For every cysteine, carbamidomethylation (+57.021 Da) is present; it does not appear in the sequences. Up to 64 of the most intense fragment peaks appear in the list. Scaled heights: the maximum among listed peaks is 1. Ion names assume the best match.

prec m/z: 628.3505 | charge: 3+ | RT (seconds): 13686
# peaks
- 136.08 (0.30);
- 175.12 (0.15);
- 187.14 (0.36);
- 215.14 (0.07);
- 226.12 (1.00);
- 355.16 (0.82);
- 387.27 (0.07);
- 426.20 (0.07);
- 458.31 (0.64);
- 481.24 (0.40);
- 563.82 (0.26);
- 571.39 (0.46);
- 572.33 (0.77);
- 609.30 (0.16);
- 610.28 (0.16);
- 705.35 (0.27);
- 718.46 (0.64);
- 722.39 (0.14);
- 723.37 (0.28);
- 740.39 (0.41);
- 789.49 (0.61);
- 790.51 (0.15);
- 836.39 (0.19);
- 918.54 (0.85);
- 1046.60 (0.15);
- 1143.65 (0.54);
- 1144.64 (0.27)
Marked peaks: y1 at 175.12; y3 at 387.27; y4 at 458.31; y5 at 571.39; y6 at 718.46; y7 at 789.49; y8 at 918.54; y9 at 1046.60; y10 at 1143.65; y10^2 at 572.33; b7 at 740.39; y10-NH3^2 at 563.82; b5-NH3 at 481.24; b6-H2O at 609.30; b6-NH3 at 610.28; b7-H2O at 722.39; b7-NH3 at 723.37; PQ internal at 226.12; PQE internal at 355.16; PQEA internal at 426.20
Assignment: QVGNVEIPQEAFLAVLR
Reliability: secure
Alternative assignments: none close
Mods: none; Formula: C85H139N23O25; Calculated monoisotopic mass: 1882.0312 Da; Error: -0.8 ppm; Matched intensity: 84%; Backbone bonds with an ion: 9 of 16; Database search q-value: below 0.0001; Source protein: Elongation factor 4 (lepA, Q88MY7); Protein's organism: Pseudomonas putida; Neutral mass: 1882.030 Da; Order not fixed by the main ion series: Q1-I7, V15-L16

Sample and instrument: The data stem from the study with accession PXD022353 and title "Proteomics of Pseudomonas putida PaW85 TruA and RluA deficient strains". The sample is from Pseudomonas putida KT2440. Recorded for this sample: strain: PaW85 (KT2440 isogenic); material: whole cells; genotype: wild type; medium: M9 glucose + casamino acids; time: mid-log phase. Protein cleavage by trypsin. What were the spectra measured on? LTQ Orbitrap XL.